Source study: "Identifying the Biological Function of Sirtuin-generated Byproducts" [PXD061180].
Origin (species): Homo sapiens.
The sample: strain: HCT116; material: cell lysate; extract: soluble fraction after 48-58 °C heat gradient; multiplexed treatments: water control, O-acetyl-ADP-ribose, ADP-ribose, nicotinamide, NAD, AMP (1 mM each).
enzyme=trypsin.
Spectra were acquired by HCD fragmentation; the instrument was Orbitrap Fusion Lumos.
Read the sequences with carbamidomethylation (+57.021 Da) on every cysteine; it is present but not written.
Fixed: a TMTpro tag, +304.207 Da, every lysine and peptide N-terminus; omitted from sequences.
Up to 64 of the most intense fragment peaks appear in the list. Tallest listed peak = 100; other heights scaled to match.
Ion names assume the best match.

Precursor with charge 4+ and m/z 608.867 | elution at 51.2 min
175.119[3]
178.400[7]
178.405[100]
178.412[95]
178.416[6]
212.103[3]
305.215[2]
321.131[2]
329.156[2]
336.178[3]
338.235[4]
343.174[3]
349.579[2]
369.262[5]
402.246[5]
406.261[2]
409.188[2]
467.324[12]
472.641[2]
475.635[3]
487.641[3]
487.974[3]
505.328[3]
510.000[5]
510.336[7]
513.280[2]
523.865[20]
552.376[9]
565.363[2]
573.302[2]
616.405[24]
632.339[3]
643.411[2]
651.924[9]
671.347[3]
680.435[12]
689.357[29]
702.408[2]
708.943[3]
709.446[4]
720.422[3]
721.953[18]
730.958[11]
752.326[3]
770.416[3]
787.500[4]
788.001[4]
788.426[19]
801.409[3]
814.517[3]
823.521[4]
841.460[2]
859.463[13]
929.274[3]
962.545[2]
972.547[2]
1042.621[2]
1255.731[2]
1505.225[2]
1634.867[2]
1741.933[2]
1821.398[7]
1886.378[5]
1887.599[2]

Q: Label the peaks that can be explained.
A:
m/z 175.119: y1 +R
m/z 402.246: y4 +GGL
m/z 632.339: y6 +TE
m/z 689.357: y7 +G
m/z 788.426: y8 +V
m/z 859.463: y9 +A
m/z 972.547: y10 +L
m/z 369.262: b1^2 +K
m/z 467.324: b3^2 +PV
m/z 523.865: b4^2 +L
m/z 552.376: b5^2 +G
m/z 616.405: b6^2 +Q
m/z 651.924: b7^2 +A
m/z 680.435: b8^2 +G
m/z 730.958: b9^2 +T
m/z 787.500: b10^2 +L
m/z 513.280: y5-H2O
m/z 671.347: y7-H2O
m/z 336.178: y7-H2O^2
m/z 770.416: y8-H2O
m/z 841.460: y9-H2O
m/z 643.411: b7-NH3^2
m/z 721.953: b9-H2O^2
m/z 305.215: intact tag
m/z 788.001: b10^2 13C

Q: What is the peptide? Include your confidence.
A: KPVLGQAGTLAVGTEGGLR
Estimated confidence: 0.99

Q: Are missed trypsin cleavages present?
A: It has none.

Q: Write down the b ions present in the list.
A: b1, b3, b4, b5, b6, b7, b8, b9 and b10.

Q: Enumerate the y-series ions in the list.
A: y1, y4, y6, y7, y8, y9 and y10.

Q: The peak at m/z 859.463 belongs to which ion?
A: mz=859.463; ion=y9; description=the last 9 residues (AVGTEGGLR), charge 1+